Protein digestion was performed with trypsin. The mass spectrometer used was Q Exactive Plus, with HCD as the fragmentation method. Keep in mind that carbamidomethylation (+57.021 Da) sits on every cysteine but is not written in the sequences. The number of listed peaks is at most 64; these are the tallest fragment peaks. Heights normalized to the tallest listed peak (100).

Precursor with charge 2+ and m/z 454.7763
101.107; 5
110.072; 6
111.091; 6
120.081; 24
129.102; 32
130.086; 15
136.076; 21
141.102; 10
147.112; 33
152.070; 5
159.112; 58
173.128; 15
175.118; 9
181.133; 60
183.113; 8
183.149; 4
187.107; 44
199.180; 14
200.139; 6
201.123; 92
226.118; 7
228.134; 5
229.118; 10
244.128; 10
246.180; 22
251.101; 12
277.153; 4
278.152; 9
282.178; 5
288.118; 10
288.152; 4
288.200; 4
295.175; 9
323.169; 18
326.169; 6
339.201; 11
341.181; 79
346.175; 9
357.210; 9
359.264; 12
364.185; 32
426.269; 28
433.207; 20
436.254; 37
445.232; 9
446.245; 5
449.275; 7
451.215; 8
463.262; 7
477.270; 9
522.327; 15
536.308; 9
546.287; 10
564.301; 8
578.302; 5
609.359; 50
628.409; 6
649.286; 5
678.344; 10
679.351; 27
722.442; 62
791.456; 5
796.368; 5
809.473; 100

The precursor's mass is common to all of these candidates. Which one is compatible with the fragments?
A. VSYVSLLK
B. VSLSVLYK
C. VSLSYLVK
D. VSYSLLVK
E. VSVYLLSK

It is C, VSLSYLVK.

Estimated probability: 99%
Peak annotations: 101.107 immonium K, 129.102 y1-H2O+, 130.086 y1-NH3+, 136.076 immonium Y, 147.112 y1+, 159.112 a2+, 187.107 b2+, 246.180 y2+, 282.178 b3-H2O+, 288.152 int. SLS, 346.175 int. LSY-H2O, 359.264 y3+, 364.185 int. LSY, 451.215 int. SLSY, 477.270 int. LSYL, 522.327 y4+, 609.359 y5+, 722.442 y6+, 791.456 y7-H2O+, 809.473 y7+